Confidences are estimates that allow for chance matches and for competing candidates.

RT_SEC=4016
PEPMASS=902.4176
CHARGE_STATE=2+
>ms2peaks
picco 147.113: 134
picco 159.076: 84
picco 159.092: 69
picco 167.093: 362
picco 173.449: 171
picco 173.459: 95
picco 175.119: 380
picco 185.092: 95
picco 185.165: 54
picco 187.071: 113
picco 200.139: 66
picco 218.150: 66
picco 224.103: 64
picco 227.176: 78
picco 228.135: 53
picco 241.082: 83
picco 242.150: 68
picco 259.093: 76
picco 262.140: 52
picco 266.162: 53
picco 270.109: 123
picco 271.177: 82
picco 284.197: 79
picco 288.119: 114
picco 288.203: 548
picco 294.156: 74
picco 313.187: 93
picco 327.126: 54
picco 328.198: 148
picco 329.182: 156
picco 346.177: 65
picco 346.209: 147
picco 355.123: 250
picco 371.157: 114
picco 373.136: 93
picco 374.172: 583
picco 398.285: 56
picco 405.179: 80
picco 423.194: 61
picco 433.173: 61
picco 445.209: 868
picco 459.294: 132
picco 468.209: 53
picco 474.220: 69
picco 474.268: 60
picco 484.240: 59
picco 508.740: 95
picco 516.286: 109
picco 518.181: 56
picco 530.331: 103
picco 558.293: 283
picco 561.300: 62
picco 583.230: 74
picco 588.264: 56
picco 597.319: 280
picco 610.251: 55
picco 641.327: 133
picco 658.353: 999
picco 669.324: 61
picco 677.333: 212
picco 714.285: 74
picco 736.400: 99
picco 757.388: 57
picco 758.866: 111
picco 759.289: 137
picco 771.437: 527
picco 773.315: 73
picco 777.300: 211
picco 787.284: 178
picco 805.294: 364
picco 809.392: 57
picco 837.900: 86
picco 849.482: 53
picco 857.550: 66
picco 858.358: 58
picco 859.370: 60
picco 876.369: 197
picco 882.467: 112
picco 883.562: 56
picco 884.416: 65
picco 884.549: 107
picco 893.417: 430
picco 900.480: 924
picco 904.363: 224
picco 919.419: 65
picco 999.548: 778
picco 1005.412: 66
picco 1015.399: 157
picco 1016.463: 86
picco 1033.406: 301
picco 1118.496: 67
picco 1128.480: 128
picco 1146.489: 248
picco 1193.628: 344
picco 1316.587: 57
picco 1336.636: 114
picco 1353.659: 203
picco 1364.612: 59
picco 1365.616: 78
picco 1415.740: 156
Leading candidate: EGTYC(cam)H(cam)VELPSGELR
Reliability: 0.90
Lower-ranked matches: n/a
Formula: C76H118N22O27S
Calculated monoisotopic mass: 1802.8257 Da
Intensity explained: 59%
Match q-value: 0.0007
Neutral mass: 1802.821 Da
Residues whose order the peaks leave open: G12-E13
Assignments: y1 = 175.119, y2 = 288.203, y4 = 474.268, y5 = 561.300, y6 = 658.353, y7 = 771.437, y8 = 900.480, y9 = 999.548, y10 = 1193.628, y10++ = 597.319, y11 = 1353.659, y11++ = 677.333, y12++ = 758.866, y13++ = 809.392, y14++ = 837.900, b2 = 187.071, b3 = 288.119, b6 = 805.294, b7 = 904.363, b8 = 1033.406, b9 = 1146.489, y2-NH3 = 271.177, y6-NH3 = 641.327, y8-H2O = 882.467, y11-NH3 = 1336.636, b3-H2O = 270.109, b4-H2O = 433.173, b6-H2O = 787.284, b8-H2O = 1015.399, b9-H2O = 1128.480, a2 = 159.076, a6 = 777.300, a7 = 876.369, a8 = 1005.412, a9 = 1118.496, precursor-H2O++ = 893.417, internal-PS = 185.092, internal-H(cam)V-CO = 266.162, internal-H(cam)V = 294.156, internal-PSGE = 371.157, internal-PSGEL = 484.240, internal-YC(cam)H(cam) = 518.181, internal-C(cam)H(cam)VE = 583.230

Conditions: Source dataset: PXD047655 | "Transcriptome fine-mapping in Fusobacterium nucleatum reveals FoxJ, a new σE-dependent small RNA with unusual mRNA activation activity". Material from Fusobacterium nucleatum subsp. nucleatum ATCC 23726 was analysed. Experimental condition: strain: ATCC 23726; material: cells; genome: NZ_CP028109.1. Enzyme used for proteolysis: trypsin. These are HCD spectra acquired on Orbitrap Fusion.